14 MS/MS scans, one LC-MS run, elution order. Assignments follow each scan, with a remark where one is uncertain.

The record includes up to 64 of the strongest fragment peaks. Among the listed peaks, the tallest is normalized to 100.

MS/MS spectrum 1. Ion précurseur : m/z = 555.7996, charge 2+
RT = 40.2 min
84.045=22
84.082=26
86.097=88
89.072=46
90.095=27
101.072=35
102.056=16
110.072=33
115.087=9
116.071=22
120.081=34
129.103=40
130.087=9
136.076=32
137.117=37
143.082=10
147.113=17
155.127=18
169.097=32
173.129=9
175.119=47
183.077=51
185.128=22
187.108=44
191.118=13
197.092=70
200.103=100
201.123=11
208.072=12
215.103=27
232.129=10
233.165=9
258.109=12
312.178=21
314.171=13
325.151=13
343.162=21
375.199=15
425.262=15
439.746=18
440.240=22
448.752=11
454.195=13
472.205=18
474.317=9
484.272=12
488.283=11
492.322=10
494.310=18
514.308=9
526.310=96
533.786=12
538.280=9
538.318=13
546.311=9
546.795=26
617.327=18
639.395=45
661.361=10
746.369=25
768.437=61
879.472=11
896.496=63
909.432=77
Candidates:
1. (ac)-TAQEITIHR (prob. 0.85)
Modifications: acetylation on the N-terminus | Bond coverage: 8 of 8 | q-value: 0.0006 | From protein: Serine/threonine-protein kinase polo (polo, P52304) | Location: 70-78 | Protein's organism: Drosophila melanogaster | Order not fixed by the main ion series: none
Matched peaks:
- 84.045: immonium E-H2O
- 86.097: immonium L/I
- 101.072: immonium Q
- 102.056: immonium E
- 110.072: immonium H
- 116.071: a1
- 175.119: y1
- 187.108: a2
- 197.092: b2-H2O
- 200.103: int(AQ)
- 215.103: b2
- 258.109: int(QE)
- 312.178: y2
- 325.151: b3-H2O
- 343.162: b3
- 425.262: y3
- 439.746: y7-H2O++
- 440.240: y7-NH3++
- 448.752: y7++
- 454.195: b4-H2O
- 472.205: b4
- 484.272: y8++
- 526.310: y4
- 546.795: precursor-H2O++
- 639.395: y5
- 768.437: y6
- 879.472: y7-NH3
- 896.496: y7

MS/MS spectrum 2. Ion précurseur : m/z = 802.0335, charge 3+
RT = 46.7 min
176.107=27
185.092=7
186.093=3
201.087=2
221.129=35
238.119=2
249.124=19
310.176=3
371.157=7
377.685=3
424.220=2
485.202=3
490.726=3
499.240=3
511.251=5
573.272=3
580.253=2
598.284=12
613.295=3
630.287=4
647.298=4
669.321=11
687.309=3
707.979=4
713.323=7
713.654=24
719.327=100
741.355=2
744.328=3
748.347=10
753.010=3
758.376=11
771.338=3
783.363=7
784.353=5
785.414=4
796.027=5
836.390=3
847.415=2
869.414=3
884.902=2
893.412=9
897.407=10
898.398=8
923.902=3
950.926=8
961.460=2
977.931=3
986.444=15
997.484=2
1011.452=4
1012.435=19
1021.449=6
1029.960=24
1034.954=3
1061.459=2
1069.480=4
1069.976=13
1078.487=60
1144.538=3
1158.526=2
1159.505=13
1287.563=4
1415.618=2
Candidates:
1. FTPSADNKQQQFN(deam)NNASSNYK (prob. 0.65)
2. FTPSADNKQQQFNN(deam)NASSNYK (prob. 0.20)
3. FTPSADNKQQQFNNN(deam)ASSNYK (prob. 0.05)
From protein: LD07162p (vig, Q9V426) | Location: 100-120 | Protein's organism: Drosophila melanogaster
Matched peaks for the leading candidate:
- 185.092: int(PS)
- 221.129: a2
- 249.124: b2
- 310.176: y2
- 371.157: int(PSAD)
- 424.220: y3
- 485.202: int(PSADN)
- 511.251: y4
- 580.253: y10++
- 598.284: y5
- 613.295: int(PSADNK)
- 669.321: y6
- 719.327: y19+++
- 753.010: y20+++
- 783.363: y7
- 796.027: precursor-H2O+++
- 836.390: y14++
- 884.902: y15-NH3++
- 893.412: y15++
- 897.407: y8
- 950.926: y16++
- 977.931: y17-NH3++
- 986.444: y17++
- 1012.435: y9
- 1021.449: y18-NH3++
- 1029.960: y18++
- 1069.480: y19-H2O++
- 1069.976: y19-NH3++
- 1078.487: y19++
- 1159.505: y10
- 1287.563: y11
- 1415.618: y12

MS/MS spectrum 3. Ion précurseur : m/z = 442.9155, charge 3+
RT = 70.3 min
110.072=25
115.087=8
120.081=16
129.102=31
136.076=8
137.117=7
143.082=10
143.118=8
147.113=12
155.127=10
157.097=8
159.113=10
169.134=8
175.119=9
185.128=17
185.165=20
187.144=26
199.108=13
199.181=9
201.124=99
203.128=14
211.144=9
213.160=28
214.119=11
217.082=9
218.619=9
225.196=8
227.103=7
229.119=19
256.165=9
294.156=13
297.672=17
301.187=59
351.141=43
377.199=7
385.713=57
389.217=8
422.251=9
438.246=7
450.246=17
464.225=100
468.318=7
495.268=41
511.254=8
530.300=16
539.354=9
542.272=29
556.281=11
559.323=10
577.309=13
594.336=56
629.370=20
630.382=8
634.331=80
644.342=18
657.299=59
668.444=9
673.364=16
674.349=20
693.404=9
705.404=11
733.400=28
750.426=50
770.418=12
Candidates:
1. RGDIIGVVGHPGK + a sodium ion in place of a proton (+21.982 Da) (site open) (prob. 0.90)
Matched peaks:
- 110.072: immonium H
- 129.102: y1-H2O
- 147.113: y1
- 256.165: int(GVV)
- 294.156: int(VGH)
- 297.672: y6++
- 301.187: y3
- 351.141: b3
- 438.246: y4
- 464.225: b4
- 495.268: y5
- 577.309: b5
- 594.336: y6
- 634.331: b6
- 693.404: y7
- 705.404: a7
- 733.400: b7
- 750.426: y8

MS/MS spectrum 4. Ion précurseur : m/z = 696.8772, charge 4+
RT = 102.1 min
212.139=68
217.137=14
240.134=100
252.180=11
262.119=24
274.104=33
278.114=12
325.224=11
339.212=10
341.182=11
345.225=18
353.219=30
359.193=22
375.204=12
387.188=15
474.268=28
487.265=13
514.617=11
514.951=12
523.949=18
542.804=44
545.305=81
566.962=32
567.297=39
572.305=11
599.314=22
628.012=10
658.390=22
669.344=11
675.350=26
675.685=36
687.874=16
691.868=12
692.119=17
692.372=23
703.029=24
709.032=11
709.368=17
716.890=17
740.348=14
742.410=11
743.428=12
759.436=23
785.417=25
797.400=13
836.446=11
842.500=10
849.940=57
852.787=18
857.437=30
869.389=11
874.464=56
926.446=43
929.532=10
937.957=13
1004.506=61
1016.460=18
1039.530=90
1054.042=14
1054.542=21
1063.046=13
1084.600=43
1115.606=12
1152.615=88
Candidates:
1. GGLTEHKLHFAQLHEPIDTLAEAVR as its M+2 isotope (prob. 0.90)
Modifications: none | Bond coverage: 11 of 24 | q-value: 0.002 | Order not fixed by the main ion series: G1-H9, F10-L13, A23-R25
Matched peaks:
- 345.225: y3
- 474.268: y4
- 487.265: b9++
- 523.949: b14+++
- 542.804: y10++
- 545.305: y5
- 566.962: b15+++
- 567.297: b15+++ isotope
- 599.314: b16+++
- 658.390: y6
- 675.350: b18+++
- 675.685: b18+++ isotope
- 691.868: precursor-H2O++++
- 692.119: precursor-NH3++++
- 692.372: precursor-NH3++++ isotope
- 709.032: b19+++
- 709.368: b19+++ isotope
- 716.890: b13++
- 742.410: y7-NH3
- 759.436: y7
- 785.417: b14++
- 849.940: b15++
- 857.437: y8-NH3
- 874.464: y8
- 1054.042: b19-H2O++
- 1054.542: b19-NH3++
- 1063.046: b19++
- 1084.600: y10

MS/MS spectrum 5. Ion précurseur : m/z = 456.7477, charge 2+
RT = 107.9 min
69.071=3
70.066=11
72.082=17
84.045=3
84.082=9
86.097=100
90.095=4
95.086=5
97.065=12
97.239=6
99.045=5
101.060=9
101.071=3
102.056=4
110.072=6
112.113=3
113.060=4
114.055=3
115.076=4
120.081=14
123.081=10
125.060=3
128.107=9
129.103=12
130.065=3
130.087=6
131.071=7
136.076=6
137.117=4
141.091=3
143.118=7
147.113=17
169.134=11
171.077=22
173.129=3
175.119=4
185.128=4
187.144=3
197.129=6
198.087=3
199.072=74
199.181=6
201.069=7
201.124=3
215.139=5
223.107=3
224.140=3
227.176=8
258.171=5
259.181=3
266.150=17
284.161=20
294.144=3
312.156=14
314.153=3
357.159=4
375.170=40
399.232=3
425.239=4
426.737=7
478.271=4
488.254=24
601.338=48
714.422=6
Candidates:
1. (+26)-DGILLC(nem)K (prob. 0.80)
Matched peaks:
- 84.082: immonium K-NH3
- 86.097: immonium L/I
- 114.055: a1
- 129.103: y1-H2O
- 130.087: y1-NH3
- 147.113: y1
- 171.077: a2
- 199.072: b2
- 199.181: int(IL-CO)
- 227.176: int(IL)
- 284.161: a3
- 294.144: b3-H2O
- 312.156: b3
- 357.159: y2-H2O
- 375.170: y2
- 425.239: b4
- 488.254: y3
- 601.338: y4
- 714.422: y5

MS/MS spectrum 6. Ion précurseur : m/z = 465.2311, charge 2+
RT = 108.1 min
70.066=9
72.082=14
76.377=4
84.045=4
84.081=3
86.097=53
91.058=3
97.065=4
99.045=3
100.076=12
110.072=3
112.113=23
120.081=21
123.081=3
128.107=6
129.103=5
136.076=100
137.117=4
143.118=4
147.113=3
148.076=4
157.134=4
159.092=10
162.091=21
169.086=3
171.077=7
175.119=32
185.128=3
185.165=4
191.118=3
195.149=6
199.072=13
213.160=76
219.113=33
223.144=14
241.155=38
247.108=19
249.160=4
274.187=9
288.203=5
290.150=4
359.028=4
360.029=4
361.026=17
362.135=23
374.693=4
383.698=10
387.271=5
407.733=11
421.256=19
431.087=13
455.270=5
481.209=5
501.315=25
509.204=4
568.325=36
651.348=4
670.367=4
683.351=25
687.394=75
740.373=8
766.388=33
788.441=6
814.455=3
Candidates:
1. (+26)-YGDFFVR (prob. 0.85)
Modifications: an acetaldehyde adduct on the N-terminus | Bond coverage: 6 of 6 | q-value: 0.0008 | From protein: Eukaryotic translation initiation factor 3 subunit L (eIF3l, Q9VTU4) | Location: 516-522 | Protein's organism: Drosophila melanogaster | Order not fixed by the main ion series: none
Matched peaks:
- 72.082: immonium V
- 120.081: immonium F
- 136.076: immonium Y
- 162.091: a1
- 175.119: y1
- 219.113: a2
- 247.108: b2
- 274.187: y2
- 362.135: b3
- 421.256: y3
- 481.209: a4
- 509.204: b4
- 568.325: y4
- 683.351: y5
- 740.373: y6

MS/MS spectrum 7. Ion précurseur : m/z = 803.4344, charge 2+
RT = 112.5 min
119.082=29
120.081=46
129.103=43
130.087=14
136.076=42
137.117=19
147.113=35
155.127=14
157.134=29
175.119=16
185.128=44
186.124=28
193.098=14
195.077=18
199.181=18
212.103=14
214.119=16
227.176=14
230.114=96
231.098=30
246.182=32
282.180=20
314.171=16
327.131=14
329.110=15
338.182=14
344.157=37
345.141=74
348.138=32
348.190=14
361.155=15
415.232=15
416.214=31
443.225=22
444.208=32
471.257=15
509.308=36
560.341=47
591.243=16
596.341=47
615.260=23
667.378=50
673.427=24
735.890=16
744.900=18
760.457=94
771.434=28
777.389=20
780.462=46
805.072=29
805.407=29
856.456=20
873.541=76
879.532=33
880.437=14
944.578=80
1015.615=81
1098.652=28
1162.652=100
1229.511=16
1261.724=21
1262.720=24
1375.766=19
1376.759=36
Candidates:
1. TQN(deam)VM(ox)AALSISNIVK (prob. 0.85)
2. TQ(deam)NVM(ox)AALSISNIVK (prob. 0.05)
Modifications: deamidation on N3 and oxidation on M5 | Bond coverage: 11 of 14 | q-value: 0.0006 | From protein: T-complex protein 1 subunit alpha (CCT1, P12613) | Location: 22-36 | Protein's organism: Drosophila melanogaster | Order not fixed by the main ion series: T1-Q2, S11-I13
Matched peaks for the leading candidate:
- 129.103: y1-H2O
- 130.087: y1-NH3
- 147.113: y1
- 157.134: int(AL-CO)
- 185.128: int(AL)
- 212.103: b2-H2O
- 230.114: b2
- 246.182: y2
- 327.131: b3-H2O
- 345.141: b3
- 416.214: a4
- 444.208: b4
- 560.341: y5
- 591.243: b5
- 673.427: y6
- 760.457: y7
- 771.434: precursor-CH4SO++
- 873.541: y8
- 944.578: y9
- 1015.615: y10
- 1098.652: y11-CH4SO
- 1162.652: y11
- 1261.724: y12
- 1262.720: y12 isotope
- 1376.759: y13

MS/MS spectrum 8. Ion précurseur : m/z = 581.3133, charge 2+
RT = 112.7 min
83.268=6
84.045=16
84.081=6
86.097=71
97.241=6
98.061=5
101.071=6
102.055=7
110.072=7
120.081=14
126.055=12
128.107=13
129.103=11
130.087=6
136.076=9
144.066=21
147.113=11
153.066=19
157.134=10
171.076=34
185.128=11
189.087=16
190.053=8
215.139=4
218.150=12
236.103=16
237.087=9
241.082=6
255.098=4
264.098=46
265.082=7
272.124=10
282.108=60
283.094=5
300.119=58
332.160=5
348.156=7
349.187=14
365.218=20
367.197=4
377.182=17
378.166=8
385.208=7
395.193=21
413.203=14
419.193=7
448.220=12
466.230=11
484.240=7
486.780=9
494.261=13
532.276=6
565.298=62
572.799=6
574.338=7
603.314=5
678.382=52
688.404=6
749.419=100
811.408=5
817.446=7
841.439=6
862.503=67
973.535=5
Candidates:
1. (ac)-EQLAIAEFAK (prob. 0.75)
Matched peaks:
- 84.045: immonium E-H2O
- 84.081: immonium K-NH3
- 86.097: immonium L/I
- 101.071: immonium Q
- 102.055: immonium E
- 120.081: immonium F
- 129.103: y1-H2O
- 130.087: y1-NH3
- 144.066: a1
- 147.113: y1
- 157.134: int(LA-CO)
- 185.128: int(LA)
- 218.150: y2
- 272.124: a2
- 282.108: b2-H2O
- 283.094: b2-NH3
- 300.119: b2
- 348.156: int(AEF)
- 365.218: y3
- 385.208: a3
- 395.193: b3-H2O
- 413.203: b3
- 419.193: int(AEFA)
- 466.230: b4-H2O
- 484.240: b4
- 486.780: y9-H2O++
- 494.261: y4
- 565.298: y5
- 572.799: precursor-NH3++
- 678.382: y6
- 749.419: y7
- 862.503: y8
- 973.535: y9-NH3

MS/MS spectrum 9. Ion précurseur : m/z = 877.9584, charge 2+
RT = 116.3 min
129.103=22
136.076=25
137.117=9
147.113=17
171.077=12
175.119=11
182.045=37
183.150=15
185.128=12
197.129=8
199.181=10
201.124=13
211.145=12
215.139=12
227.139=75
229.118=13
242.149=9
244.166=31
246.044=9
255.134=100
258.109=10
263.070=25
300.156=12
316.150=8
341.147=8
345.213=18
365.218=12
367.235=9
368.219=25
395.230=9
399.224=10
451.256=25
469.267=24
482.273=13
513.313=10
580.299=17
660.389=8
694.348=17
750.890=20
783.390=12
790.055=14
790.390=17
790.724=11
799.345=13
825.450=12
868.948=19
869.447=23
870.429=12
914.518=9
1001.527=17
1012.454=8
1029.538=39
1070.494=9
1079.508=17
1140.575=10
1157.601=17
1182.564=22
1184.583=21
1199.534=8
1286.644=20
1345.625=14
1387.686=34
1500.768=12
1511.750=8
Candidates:
1. (+26)-DILTEQGFTEIHTPK (prob. 0.85)
Modifications: an acetaldehyde adduct on the N-terminus | Bond coverage: 11 of 14 | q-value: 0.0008 | From protein: Aspartate--tRNA ligase, cytoplasmic (AspRS, Q9XYM1) | Location: 238-252 | Protein's organism: Drosophila melanogaster | Order not fixed by the main ion series: D1-I2, T9-I11
Matched peaks:
- 129.103: y1-H2O
- 147.113: y1
- 197.129: int(LT-H2O)
- 215.139: int(LT)
- 227.139: a2
- 244.166: y2
- 255.134: b2
- 258.109: int(EQ)
- 345.213: y3
- 368.219: b3
- 451.256: b4-H2O
- 469.267: b4
- 482.273: y4
- 580.299: b5-H2O
- 694.348: y12++
- 750.890: y13++
- 783.390: b7
- 825.450: y7
- 868.948: precursor-H2O++
- 869.447: precursor-NH3++
- 1029.538: y9
- 1140.575: y10-NH3
- 1157.601: y10
- 1286.644: y11
- 1387.686: y12
- 1500.768: y13
- 1511.750: b13

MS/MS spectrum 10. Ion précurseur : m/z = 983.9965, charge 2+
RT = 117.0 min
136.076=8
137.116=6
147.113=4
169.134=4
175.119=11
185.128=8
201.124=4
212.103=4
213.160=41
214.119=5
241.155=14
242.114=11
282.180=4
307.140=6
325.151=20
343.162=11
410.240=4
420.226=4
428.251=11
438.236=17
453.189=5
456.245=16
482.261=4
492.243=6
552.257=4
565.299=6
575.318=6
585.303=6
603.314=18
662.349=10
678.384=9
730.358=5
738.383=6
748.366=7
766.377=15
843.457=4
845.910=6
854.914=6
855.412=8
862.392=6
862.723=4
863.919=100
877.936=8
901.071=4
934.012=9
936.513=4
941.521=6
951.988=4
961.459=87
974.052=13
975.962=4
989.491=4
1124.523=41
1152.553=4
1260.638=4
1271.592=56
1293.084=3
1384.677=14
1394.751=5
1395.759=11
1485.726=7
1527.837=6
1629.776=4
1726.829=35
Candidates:
1. (+26)-TIPGSTIFYPSDAVSTER (prob. 0.75)
Matched peaks:
- 136.076: immonium Y
- 175.119: y1
- 213.160: a2
- 241.155: b2
- 242.114: int(PGS)
- 343.162: int(PGST)
- 456.245: int(PGSTI)
- 482.261: b5
- 492.243: y4
- 565.299: b6-H2O
- 603.314: int(PGSTIF)
- 662.349: y6
- 678.384: b7-H2O
- 843.457: b8
- 854.914: y16-H2O++
- 855.412: y16-NH3++
- 863.919: y16++
- 961.459: y9
- 1124.523: y10
- 1271.592: y11
- 1384.677: y12
- 1485.726: y13
- 1629.776: y15
- 1726.829: y16

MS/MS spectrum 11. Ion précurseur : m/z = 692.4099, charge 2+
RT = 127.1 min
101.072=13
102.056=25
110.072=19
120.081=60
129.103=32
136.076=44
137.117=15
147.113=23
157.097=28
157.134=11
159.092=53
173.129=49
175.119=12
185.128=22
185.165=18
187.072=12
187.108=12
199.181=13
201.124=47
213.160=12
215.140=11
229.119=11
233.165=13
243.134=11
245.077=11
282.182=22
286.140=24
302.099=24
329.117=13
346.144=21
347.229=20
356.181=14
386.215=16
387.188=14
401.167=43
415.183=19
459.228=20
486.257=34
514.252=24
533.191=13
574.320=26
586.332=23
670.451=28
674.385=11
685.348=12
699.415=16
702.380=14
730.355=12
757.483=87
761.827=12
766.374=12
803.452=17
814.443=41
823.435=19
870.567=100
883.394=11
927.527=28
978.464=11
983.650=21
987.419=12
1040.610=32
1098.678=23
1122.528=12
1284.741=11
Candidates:
1. VGQ(deam)DIISPIISIK (prob. 0.99)
Modifications: deamidation on Q3 | Bond coverage: 9 of 12 | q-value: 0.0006 | From protein: Protein sly1 homolog (Slh, Q24179) | Location: 40-52 | Protein's organism: Drosophila melanogaster | Order not fixed by the main ion series: P8-I10, S11-I12
Matched peaks:
- 129.103: a2
- 147.113: y1
- 157.097: b2
- 286.140: b3
- 302.099: int(GQ(deam)D)
- 347.229: y3
- 401.167: b4
- 415.183: int(GQ(deam)DI)
- 486.257: a5
- 514.252: b5
- 670.451: y6
- 757.483: y7
- 870.567: y8
- 983.650: y9
- 1098.678: y10
- 1284.741: y12

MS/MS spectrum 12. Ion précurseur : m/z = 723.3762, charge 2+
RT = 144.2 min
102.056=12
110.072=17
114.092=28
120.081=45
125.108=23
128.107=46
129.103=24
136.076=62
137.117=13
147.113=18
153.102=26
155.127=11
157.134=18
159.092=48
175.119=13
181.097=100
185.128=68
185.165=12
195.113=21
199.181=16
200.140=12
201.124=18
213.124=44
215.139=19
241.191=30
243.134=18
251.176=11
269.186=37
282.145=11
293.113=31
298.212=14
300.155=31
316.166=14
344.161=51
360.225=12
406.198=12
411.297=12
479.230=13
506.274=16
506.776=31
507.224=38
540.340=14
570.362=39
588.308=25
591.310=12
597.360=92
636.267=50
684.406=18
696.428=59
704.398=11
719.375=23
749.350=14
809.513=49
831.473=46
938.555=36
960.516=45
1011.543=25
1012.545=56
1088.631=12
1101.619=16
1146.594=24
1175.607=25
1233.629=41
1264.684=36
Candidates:
1. (ac)-VASWEFNPLNVK (prob. 0.75)
Matched peaks:
- 102.056: immonium E
- 114.092: a1
- 120.081: immonium F
- 129.103: y1-H2O
- 147.113: y1
- 159.092: immonium W
- 185.128: a2
- 195.113: b2-H2O
- 213.124: b2
- 282.145: b3-H2O
- 300.155: b3
- 360.225: y3
- 570.362: y5
- 684.406: y6
- 831.473: y7
- 960.516: y8
- 1146.594: y9
- 1233.629: y10

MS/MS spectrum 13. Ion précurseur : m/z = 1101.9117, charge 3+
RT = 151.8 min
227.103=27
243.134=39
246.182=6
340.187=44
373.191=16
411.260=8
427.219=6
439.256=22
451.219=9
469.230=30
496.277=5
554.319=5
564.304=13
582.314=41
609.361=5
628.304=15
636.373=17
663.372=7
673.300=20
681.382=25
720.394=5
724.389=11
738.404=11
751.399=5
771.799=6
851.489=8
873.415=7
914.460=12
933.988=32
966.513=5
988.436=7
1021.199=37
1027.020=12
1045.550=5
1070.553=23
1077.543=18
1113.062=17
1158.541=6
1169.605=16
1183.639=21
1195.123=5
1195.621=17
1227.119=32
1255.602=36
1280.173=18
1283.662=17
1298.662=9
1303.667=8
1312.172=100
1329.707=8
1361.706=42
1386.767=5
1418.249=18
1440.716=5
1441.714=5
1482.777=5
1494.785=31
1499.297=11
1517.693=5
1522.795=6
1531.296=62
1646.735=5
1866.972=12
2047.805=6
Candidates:
1. (ac)-LSPELVGLDLATGEPM(ox)KPVDLGVYDNYIVK (prob. 0.55)
Matched peaks:
- 227.103: int(PE)
- 243.134: b2
- 246.182: y2
- 340.187: b3
- 373.191: int(PM(ox)K)
- 427.219: int(SPEL)
- 439.256: int(PELV)
- 451.219: b4-H2O
- 469.230: b4
- 496.277: int(PELVG)
- 554.319: a5
- 564.304: b5-H2O
- 582.314: b5
- 609.361: int(PELVGL)
- 636.373: y5
- 663.372: b6-H2O
- 681.382: b6
- 720.394: b7-H2O
- 738.404: b7
- 751.399: y6
- 851.489: b8
- 914.460: y7
- 933.988: y16++
- 966.513: b9
- 1021.199: y28+++
- 1027.020: y18++
- 1045.550: y19-CH4SO++
- 1070.553: y9
- 1077.543: y19++
- 1113.062: y20++
- 1169.605: y21++
- 1183.639: y10
- 1195.123: y22-CH4SO++
- 1195.621: b23++
- 1227.119: y22++
- 1280.173: y24-CH4SO++
- 1283.662: y23++
- 1298.662: y11
- 1303.667: y24-NH3++
- 1312.172: y24++
- 1329.707: y25-CH4SO++
- 1361.706: y25++
- 1418.249: y26++
- 1482.777: y27++
- 1494.785: y13
- 1499.297: y28-CH4SO++
- 1522.795: y28-NH3++
- 1531.296: y28++
- 1866.972: y16

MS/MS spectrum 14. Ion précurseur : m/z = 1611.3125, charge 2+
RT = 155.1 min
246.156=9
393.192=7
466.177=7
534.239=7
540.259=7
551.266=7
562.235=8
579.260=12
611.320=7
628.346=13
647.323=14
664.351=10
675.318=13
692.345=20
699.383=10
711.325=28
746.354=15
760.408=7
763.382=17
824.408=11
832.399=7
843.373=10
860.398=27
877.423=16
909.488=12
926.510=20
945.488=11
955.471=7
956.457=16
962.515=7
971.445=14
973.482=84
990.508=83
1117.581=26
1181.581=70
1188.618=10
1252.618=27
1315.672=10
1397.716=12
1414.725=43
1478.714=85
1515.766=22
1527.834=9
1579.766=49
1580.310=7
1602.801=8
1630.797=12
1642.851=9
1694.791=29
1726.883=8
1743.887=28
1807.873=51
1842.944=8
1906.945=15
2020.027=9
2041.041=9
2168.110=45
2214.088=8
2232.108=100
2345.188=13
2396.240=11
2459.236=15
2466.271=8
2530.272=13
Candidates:
1. GFNM(ox)LLANLPDLVLDTPEAPIMLGNFM(diox)AR (prob. 0.45)
2. GFNM(ox)LLANLPDLVLDTPEAPIM(diox)LGNFMAR (prob. 0.40)
Matched peaks for the leading candidate:
- 246.156: y2
- 466.177: b4
- 551.266: a5
- 562.235: b5-NH3
- 579.260: b5
- 628.346: b6-CH4SO
- 664.351: a6
- 675.318: b6-NH3
- 692.345: b6
- 699.383: b7-CH4SO
- 746.354: b7-NH3
- 763.382: b7
- 860.398: b8-NH3
- 877.423: b8
- 926.510: b9-CH4SO
- 962.515: a9
- 971.445: y8
- 973.482: b9-NH3
- 990.508: b9
- 1181.581: y10
- 1252.618: y11
- 1315.672: b12
- 1397.716: b13-NH3
- 1478.714: y13
- 1527.834: b14
- 1579.766: y14
- 1602.801: precursor-NH3++
- 1642.851: b15
- 1694.791: y15
- 1726.883: b16-NH3
- 1743.887: b16
- 1807.873: y16
- 1906.945: y17
- 2020.027: y18
- 2041.041: b19
- 2214.088: y20-H2O
- 2232.108: y20
- 2345.188: y21
- 2459.236: y22
- 2530.272: y23

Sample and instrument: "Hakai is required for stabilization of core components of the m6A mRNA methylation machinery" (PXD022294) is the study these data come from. The sample is from Drosophila melanogaster. The enzyme used for digestion was trypsin. Fragment spectra were generated by HCD and measured on Q Exactive Plus.